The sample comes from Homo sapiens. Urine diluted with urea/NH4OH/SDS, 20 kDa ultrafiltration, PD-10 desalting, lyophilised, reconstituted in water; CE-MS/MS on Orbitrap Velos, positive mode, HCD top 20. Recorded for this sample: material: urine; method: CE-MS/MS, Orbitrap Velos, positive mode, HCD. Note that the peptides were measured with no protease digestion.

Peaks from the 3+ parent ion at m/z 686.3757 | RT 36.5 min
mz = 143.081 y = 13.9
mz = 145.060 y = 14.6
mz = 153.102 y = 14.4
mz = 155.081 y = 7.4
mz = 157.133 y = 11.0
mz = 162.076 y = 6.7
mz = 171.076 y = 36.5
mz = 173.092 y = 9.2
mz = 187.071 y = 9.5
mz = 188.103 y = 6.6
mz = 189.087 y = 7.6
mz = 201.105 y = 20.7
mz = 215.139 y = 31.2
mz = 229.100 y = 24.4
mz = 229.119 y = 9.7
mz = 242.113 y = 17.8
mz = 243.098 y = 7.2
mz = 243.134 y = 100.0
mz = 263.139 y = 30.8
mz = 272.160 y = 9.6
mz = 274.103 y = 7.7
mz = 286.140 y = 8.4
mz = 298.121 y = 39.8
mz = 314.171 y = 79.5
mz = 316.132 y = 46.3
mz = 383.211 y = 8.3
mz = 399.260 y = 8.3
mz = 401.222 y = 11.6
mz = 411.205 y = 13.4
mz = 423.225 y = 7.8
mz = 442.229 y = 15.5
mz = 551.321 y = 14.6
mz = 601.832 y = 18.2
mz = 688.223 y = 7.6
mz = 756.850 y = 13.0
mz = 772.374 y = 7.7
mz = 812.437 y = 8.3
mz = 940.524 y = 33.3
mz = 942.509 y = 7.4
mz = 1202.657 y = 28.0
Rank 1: LEAIPMSIPPEVKFNKPF 0.60; else anything else 0.40
What each peak is:
mz = 143.081 y = 13.9 assignment = unknown
mz = 145.060 y = 14.6 assignment = unknown
mz = 153.102 y = 14.4 assignment = unknown
mz = 155.081 y = 7.4 assignment = unknown
mz = 157.133 y = 11.0 assignment = unknown
mz = 162.076 y = 6.7 assignment = unknown
mz = 171.076 y = 36.5 assignment = unknown
mz = 173.092 y = 9.2 assignment = unknown
mz = 187.071 y = 9.5 assignment = unknown
mz = 188.103 y = 6.6 assignment = unknown
mz = 189.087 y = 7.6 assignment = unknown
mz = 201.105 y = 20.7 assignment = unknown
mz = 215.139 y = 31.2 assignment = a2
mz = 229.100 y = 24.4 assignment = unknown
mz = 229.119 y = 9.7 assignment = unknown
mz = 242.113 y = 17.8 assignment = unknown
mz = 243.098 y = 7.2 assignment = unknown
mz = 243.134 y = 100.0 assignment = b2
mz = 263.139 y = 30.8 assignment = y2
mz = 272.160 y = 9.6 assignment = unknown
mz = 274.103 y = 7.7 assignment = unknown
mz = 286.140 y = 8.4 assignment = unknown
mz = 298.121 y = 39.8 assignment = int. PMS-H2O
mz = 314.171 y = 79.5 assignment = b3
mz = 316.132 y = 46.3 assignment = int. PMS
mz = 383.211 y = 8.3 assignment = unknown
mz = 399.260 y = 8.3 assignment = unknown
mz = 401.222 y = 11.6 assignment = unknown
mz = 411.205 y = 13.4 assignment = unknown
mz = 423.225 y = 7.8 assignment = int. PPEV
mz = 442.229 y = 15.5 assignment = unknown
mz = 551.321 y = 14.6 assignment = int. PPEVK
mz = 601.832 y = 18.2 assignment = y10++
mz = 688.223 y = 7.6 assignment = unknown
mz = 756.850 y = 13.0 assignment = unknown
mz = 772.374 y = 7.7 assignment = unknown
mz = 812.437 y = 8.3 assignment = unknown
mz = 940.524 y = 33.3 assignment = unknown
mz = 942.509 y = 7.4 assignment = unknown
mz = 1202.657 y = 28.0 assignment = y10